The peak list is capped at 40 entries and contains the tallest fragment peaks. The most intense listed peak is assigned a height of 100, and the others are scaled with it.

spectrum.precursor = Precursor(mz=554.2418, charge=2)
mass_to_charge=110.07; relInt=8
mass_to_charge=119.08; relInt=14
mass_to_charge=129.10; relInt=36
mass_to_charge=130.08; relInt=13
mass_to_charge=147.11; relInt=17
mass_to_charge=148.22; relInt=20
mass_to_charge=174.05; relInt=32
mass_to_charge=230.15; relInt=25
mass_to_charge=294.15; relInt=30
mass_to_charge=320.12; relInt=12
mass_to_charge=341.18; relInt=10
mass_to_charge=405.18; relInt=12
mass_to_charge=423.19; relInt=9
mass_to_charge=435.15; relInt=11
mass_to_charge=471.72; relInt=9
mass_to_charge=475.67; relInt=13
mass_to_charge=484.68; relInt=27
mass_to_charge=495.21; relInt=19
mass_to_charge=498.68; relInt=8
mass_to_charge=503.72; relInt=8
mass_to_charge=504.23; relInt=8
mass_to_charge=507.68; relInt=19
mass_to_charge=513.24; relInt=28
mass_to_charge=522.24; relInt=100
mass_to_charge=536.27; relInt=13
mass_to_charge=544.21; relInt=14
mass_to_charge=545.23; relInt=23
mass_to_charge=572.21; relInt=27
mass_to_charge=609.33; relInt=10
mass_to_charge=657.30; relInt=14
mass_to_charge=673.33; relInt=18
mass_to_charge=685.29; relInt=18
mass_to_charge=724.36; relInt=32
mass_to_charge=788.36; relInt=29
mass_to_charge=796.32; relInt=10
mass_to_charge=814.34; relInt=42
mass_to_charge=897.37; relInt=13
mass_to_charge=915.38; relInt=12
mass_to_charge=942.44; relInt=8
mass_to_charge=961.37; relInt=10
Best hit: TW[+31.9898]DHLEM[+15.9949]K
Certainty: 0.90
Mods: dioxidation on W2 and oxidation on M7
Molecular formula: C47H70N12O17S
Theoretical neutral mass: 1106.4703 Da
Cleavages seen: 7 of 7
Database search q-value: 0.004
Residues the ladder does not order: none
Annotation: 110.07 (immonium H) | 129.10 (y1-H2O) | 130.08 (y1-NH3) | 147.11 (y1) | 230.15 (y2-CH4SO) | 294.15 (y2) | 320.12 (b2) | 405.18 (y3-H2O) | 423.19 (y3) | 435.15 (b3) | 471.72 (y7-CH4SO++) | 495.21 (y7-NH3++) | 503.72 (y7++) | 522.24 (precursor-CH4SO++) | 536.27 (y4) | 544.21 (a4) | 545.23 (precursor-H2O++) | 572.21 (b4) | 609.33 (y5-CH4SO) | 657.30 (a5) | 673.33 (y5) | 685.29 (b5) | 724.36 (y6-CH4SO) | 788.36 (y6) | 796.32 (b6-H2O) | 814.34 (b6) | 897.37 (b7-CH4SO) | 961.37 (b7)

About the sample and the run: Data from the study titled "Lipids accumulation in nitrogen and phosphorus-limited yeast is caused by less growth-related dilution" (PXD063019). Species listed for the study: Yarrowia lipolytica and Rhodotorula toruloides. Conditions of this sample: strain: IFO0880; material: cells; method: label-free data-dependent acquisition, Orbitrap Fusion Lumos. Digested with trypsin. Fragmentation mode: HCD.